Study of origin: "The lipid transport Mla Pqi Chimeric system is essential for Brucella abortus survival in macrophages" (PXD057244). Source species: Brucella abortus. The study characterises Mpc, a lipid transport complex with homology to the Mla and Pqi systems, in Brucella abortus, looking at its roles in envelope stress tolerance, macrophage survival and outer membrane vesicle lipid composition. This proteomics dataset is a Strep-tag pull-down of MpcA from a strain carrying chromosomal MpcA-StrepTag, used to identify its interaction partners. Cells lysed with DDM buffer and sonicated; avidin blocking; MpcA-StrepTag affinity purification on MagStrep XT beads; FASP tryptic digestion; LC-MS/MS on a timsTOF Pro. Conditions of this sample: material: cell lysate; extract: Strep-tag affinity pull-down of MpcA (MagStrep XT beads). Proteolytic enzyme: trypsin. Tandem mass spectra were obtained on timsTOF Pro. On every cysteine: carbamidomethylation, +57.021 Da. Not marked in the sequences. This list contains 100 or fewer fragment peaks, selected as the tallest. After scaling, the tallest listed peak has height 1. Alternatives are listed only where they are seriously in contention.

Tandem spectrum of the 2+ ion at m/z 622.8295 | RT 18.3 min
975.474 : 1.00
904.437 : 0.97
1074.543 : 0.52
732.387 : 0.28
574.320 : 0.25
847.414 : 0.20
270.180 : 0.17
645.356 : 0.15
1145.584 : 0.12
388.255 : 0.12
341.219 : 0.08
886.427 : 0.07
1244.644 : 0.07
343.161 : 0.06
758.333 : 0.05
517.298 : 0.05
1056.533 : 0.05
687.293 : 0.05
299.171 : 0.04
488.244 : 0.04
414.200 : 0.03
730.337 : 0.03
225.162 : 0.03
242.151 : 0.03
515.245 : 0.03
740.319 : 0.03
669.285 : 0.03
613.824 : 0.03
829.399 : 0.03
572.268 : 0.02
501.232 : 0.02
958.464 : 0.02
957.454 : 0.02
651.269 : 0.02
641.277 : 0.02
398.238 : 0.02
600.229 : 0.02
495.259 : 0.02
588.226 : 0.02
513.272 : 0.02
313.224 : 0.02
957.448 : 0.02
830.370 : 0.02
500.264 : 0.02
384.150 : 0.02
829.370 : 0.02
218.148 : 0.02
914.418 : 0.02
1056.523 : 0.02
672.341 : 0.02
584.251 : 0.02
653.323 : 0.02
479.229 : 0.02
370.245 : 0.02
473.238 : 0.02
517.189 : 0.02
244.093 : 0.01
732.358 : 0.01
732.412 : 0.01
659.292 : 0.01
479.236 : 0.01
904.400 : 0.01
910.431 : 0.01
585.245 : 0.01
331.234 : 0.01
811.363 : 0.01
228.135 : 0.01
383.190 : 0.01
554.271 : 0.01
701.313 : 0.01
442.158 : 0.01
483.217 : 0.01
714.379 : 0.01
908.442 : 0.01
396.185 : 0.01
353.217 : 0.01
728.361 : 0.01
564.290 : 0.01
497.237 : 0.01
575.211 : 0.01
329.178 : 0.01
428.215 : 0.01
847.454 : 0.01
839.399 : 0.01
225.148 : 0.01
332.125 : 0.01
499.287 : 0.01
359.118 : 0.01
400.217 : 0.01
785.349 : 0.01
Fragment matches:
ion	m/z
y2+ +AK	218.148
y3+ +L	331.234
y4+ +G	388.255
y5+ +E	517.298
y6+ +G	574.320
y7+ +A	645.356
y8+ +S	732.387
y9+ +D	847.414
y10+ +G	904.437
y11+ +A	975.474
y11++	488.244
y12+ +V	1074.543
y13+ +A	1145.584
b3+ +VAV	270.180
b4+ +A	341.219
b5+ +G	398.238
b6+ +D	513.272
b9+ +SAG	728.361
b11+ +EG	914.418
y3-H2O+	313.224
y4-H2O+	370.245
y5-H2O+	499.287
y8-H2O+	714.379
y9-H2O+	829.399
y10-H2O+	886.427
y11-H2O+	957.454
y11-H2O++	479.236
y12-H2O+	1056.533
y13-H2O++	564.290
b6-H2O+	495.259
b8-H2O+	653.323
parent-H2O++	613.824
parent+	1244.644
int. VAG	228.135
int. AVA	242.151
int. AGD	244.093
int. AVAG	299.171
int. VAGD	343.161
y11-H2O+ iso1	958.464
Best candidate: VAVAGDSAGEGLAK
Posterior probability: 0.99
Competing matches: none in contention
Monoisotopic mass: 1243.6408 Da | Mass error: +2.9 ppm | Share of listed intensity explained: 84% | Cleavages seen: 12 of 13 | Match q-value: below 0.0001 | Taxon: Brucella abortus | Observed mass: 1243.644 Da | Order not shown by the fragments: A13-K14